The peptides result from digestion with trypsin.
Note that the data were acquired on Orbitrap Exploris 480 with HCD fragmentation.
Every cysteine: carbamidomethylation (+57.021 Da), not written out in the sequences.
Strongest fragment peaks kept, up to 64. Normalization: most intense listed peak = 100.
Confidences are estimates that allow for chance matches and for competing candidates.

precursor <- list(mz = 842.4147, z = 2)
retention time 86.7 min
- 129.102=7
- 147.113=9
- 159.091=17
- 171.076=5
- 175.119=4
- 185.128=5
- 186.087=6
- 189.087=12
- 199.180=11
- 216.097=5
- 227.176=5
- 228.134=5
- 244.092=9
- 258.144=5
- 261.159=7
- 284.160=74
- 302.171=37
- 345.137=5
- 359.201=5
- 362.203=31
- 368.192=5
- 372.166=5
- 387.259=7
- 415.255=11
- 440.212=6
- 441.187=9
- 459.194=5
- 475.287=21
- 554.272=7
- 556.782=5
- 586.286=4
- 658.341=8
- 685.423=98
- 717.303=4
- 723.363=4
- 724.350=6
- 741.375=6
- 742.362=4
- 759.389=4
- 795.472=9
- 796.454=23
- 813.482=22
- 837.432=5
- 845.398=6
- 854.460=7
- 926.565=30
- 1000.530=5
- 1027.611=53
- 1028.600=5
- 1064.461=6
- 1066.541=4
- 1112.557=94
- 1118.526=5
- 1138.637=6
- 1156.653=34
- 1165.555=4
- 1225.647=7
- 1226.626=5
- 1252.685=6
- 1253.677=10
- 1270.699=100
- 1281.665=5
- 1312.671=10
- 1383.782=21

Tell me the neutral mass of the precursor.
1682.815 Da, obtained as 2 × (m/z − 1.00728).

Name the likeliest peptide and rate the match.
1. ANWSLPAVEIEDSPR (fairly confident)

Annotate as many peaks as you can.
159.091 is W immonium; 175.119 is y(1)+; 186.087 is b(2)+; 359.201 is y(3)+; 372.166 is b(3)+; 441.187 is b(4)-H2O+; 459.194 is b(4)+; 554.272 is b(5)-H2O+; 556.782 is y(10)++; 845.398 is y(7)+; 1112.557 is y(10)+; 1225.647 is y(11)+; 1312.671 is y(12)+
Another precursor seems to contribute: STLINETLQPILSQK, 2+, precursor 842.98. Ions: 147.113 is y(1)+; 189.087 is b(2)+; 302.171 is b(3)+; 362.203 is y(3)+; 415.255 is b(4)+; 475.287 is y(4)+; 658.341 is b(6)+; 685.423 is y(6)+; 759.389 is b(7)+; 813.482 is y(7)+; 926.565 is y(8)+; 1000.530 is b(9)+; 1027.611 is y(9)+; 1156.653 is y(10)+; 1270.699 is y(11)+; 1383.782 is y(12)+